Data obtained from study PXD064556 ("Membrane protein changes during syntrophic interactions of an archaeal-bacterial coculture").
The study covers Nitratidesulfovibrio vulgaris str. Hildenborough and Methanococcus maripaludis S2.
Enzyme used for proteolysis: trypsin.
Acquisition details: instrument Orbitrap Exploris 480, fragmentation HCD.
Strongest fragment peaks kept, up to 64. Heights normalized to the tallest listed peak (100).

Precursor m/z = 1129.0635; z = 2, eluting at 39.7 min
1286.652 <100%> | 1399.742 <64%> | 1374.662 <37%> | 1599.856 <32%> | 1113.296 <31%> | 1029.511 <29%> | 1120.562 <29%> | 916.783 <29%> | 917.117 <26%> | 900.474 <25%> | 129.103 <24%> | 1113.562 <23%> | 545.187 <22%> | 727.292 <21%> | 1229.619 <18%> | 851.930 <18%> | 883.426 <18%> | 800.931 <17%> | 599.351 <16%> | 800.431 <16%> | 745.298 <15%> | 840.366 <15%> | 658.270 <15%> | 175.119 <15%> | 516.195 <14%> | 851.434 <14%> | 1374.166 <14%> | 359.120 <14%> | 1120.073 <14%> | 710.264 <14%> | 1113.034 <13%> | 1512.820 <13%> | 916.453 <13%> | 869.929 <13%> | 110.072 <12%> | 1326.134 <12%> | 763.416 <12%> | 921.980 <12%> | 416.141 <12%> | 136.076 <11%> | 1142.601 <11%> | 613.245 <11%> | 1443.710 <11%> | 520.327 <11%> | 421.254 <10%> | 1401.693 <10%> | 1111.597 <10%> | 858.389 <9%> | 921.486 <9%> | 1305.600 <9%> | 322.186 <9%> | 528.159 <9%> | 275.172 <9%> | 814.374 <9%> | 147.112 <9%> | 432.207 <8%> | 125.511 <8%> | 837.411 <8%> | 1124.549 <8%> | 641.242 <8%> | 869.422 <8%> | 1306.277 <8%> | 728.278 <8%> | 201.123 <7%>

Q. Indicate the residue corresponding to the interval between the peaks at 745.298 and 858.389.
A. Gap of 113.091 observed, consistent with residue mass 113.084 for leucine or isoleucine (L/I).

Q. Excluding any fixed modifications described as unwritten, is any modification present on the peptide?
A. No modification to report.

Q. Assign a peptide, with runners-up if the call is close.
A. GENDEISIIGSIEHNEVVFR
Confidence: confident

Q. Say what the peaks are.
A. {"110.072": "Imm-H", "175.119": "y1", "201.123": "internal IS", "322.186": "y2", "359.120": "internal END", "416.141": "b4", "421.254": "y3", "520.327": "y4", "528.159": "b5-NH3", "545.187": "b5", "641.242": "b6-NH3", "658.270": "b6", "727.292": "b7-H2O", "728.278": "b7-NH3", "745.298": "b7", "763.416": "y6", "800.431": "y14 2+", "800.931": "y14 2+ 13C", "840.366": "b8-H2O", "858.389": "b8", "900.474": "y7", "921.486": "y16 2+", "921.980": "y16 2+ 13C", "1029.511": "y8", "1120.073": "precursor-H2O 2+", "1120.562": "precursor-NH3 2+", "1142.601": "y9", "1229.619": "y10", "1286.652": "y11", "1399.742": "y12", "1512.820": "y13", "1599.856": "y14"}

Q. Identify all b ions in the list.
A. b4, b5, b6, b7 and b8.